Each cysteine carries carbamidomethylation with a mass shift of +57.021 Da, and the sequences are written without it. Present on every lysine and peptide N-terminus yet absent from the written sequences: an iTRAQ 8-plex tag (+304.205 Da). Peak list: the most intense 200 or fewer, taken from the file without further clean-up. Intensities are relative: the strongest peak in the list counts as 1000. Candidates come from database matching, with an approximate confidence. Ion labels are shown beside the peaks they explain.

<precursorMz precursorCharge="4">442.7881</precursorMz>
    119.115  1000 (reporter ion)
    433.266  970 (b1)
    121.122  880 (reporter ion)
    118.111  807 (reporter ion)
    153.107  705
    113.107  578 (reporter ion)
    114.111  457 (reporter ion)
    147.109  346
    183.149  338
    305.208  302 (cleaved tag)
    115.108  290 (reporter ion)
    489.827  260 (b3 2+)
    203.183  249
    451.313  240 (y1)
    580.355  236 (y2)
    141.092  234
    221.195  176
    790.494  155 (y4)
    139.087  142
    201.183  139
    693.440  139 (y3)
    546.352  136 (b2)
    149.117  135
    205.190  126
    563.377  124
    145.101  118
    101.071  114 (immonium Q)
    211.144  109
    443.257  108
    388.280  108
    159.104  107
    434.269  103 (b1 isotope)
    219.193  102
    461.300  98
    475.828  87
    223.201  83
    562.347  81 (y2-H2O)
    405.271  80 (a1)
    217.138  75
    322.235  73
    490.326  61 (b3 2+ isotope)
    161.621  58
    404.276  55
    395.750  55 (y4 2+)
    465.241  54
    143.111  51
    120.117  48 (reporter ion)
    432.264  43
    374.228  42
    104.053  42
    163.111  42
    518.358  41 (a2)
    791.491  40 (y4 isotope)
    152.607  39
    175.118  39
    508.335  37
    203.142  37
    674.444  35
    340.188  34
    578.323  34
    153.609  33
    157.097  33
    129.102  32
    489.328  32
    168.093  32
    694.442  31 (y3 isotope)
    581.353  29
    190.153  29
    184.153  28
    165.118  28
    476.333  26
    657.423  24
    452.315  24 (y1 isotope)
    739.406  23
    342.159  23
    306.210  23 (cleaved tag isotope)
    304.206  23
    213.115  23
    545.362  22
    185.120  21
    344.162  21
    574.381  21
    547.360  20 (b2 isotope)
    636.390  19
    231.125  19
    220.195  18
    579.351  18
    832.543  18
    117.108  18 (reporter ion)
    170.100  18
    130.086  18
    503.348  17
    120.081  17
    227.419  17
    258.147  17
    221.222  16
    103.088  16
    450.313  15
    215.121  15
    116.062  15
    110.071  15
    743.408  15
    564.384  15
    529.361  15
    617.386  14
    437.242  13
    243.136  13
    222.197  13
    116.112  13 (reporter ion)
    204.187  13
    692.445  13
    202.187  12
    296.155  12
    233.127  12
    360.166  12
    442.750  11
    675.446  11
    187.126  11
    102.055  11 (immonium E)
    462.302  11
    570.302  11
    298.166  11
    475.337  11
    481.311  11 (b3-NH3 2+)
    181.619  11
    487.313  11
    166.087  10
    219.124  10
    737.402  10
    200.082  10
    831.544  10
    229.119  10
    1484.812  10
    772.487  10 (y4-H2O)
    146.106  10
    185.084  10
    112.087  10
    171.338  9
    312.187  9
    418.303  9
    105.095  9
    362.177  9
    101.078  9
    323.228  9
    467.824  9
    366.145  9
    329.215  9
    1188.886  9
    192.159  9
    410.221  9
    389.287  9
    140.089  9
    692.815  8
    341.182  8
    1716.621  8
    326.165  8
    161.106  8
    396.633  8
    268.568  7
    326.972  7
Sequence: QLKPLEK (very strong, 99%)
Modified residues: only the fixed ones
Chemical formula: C60[13C]21H142N19[15N]3O20
Calculated mass: 1767.1386 Da
Mass error: -8.7 ppm
Backbone bonds with an ion: 6 of 6
Protein: Thyroxine-binding globulin (SERPINA7, A0A452EC15)
Residues: 161-167
Protein's organism: Capra hircus
Neutral mass: 1767.123 Da

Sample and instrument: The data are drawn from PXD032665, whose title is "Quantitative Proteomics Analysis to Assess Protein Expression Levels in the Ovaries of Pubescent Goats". The sample under study is from Capra hircus. Recorded for this sample: strain: Anhui white goat; material: ovary; itraq mix: prepubertal and pubertal ovaries. The digesting enzyme was trypsin. The mass spectrometer was Q Exactive HF.